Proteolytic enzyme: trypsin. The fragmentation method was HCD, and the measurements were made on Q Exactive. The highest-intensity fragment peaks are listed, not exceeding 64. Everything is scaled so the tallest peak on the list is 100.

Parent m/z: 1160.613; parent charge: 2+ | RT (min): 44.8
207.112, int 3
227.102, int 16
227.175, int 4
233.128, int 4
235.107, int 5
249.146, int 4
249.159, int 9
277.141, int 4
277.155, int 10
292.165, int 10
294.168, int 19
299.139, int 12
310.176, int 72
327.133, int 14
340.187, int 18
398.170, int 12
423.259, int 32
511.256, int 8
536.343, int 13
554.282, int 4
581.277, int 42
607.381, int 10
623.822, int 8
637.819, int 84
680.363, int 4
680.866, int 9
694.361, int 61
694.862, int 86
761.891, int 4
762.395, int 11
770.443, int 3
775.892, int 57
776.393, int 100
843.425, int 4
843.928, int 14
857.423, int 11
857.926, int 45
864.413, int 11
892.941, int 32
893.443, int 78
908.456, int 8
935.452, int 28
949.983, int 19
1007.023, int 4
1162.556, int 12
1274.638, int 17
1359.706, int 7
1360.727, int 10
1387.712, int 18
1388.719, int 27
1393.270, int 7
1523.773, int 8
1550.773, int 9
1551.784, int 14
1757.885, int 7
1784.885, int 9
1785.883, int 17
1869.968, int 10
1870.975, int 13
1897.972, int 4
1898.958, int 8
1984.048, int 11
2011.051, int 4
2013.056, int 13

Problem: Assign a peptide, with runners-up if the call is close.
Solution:
1. RHPYFYAPELLYYAIIYK - firm, 99%

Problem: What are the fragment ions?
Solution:
207.112 internal YA-28
227.102 internal PE
227.175 internal LL
235.107 internal YA
249.159 internal LY-28
277.141 b2-17
277.155 internal LY
292.165 y2-18
294.168 b2
299.139 internal YY-28
310.176 y2
327.133 internal YY
340.187 internal PEL
398.170 internal YYA
423.259 y3
511.256 internal LYYA
536.343 y4
554.282 b4
581.277 b9^2+
607.381 y5
637.819 b10^2+
694.361 b11^2+
694.862 b11^2+ 13C
770.443 y6
775.892 b12^2+
776.393 b12^2+ 13C
857.423 b13^2+
864.413 b6
892.941 b14^2+
935.452 b7
1274.638 b10
1387.712 b11
1388.719 b11 13C
1550.773 b12
1551.784 b12 13C
1784.885 b14
1785.883 b14 13C
1869.968 a15
1870.975 a15 13C
1897.972 b15
2011.051 b16

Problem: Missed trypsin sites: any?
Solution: The peptide has 1, after R1.